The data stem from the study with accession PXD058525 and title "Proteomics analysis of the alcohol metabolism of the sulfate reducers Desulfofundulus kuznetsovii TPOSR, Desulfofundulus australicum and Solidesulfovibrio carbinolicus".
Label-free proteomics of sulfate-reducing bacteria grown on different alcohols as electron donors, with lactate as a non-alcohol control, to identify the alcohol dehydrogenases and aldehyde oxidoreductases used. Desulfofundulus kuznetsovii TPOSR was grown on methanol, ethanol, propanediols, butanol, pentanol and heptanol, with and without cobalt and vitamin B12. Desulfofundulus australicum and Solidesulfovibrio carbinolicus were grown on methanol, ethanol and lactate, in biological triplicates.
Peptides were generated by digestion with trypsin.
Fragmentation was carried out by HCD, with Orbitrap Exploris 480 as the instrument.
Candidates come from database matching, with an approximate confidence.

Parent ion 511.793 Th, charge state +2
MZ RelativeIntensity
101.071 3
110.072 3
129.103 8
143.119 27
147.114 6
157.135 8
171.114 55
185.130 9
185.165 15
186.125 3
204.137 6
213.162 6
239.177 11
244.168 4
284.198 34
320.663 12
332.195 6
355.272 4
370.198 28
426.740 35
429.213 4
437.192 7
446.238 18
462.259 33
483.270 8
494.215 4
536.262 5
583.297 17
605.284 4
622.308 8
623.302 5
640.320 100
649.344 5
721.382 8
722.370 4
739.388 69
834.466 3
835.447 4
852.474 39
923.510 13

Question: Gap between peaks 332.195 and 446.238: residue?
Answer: The two peaks differ by 114.043; this matches asparagine (N), residue mass 114.043.

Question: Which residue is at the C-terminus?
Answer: Lysine, written K.

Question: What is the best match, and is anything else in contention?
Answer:
- VALVGHNGAGK (confidence 0.99)

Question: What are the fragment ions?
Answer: 147.114 -> y1 +K | 204.137 -> y2 +G | 332.195 -> y4 +GA | 446.238 -> y5 +N | 583.297 -> y6 +H | 640.320 -> y7 +G | 320.663 -> y7 2+ | 739.388 -> y8 +V | 370.198 -> y8 2+ | 852.474 -> y9 +L | 426.740 -> y9 2+ | 923.510 -> y10 +A | 462.259 -> y10 2+ | 171.114 -> b2 +VA | 284.198 -> b3 +L | 129.103 -> y1-H2O | 186.125 -> y2-H2O | 429.213 -> y5-NH3 | 835.447 -> y9-NH3 | 143.119 -> a2 | 157.135 -> int. AL-CO | 185.130 -> int. AL | 185.165 -> int. LV-CO | 213.162 -> int. LV | 110.072 -> immonium H

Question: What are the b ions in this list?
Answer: b2 and b3.

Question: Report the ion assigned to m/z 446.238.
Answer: The identity of the m/z 446.238 peak is y5: the last 5 residues (NGAGK), charge 1+.

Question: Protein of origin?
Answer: ABC transporter ATP-binding protein (C3Y92_13575, A0A4P6HLX5, Solidesulfovibrio carbinolicus), residues 356 to 366.

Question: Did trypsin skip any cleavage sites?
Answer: No missed cleavages.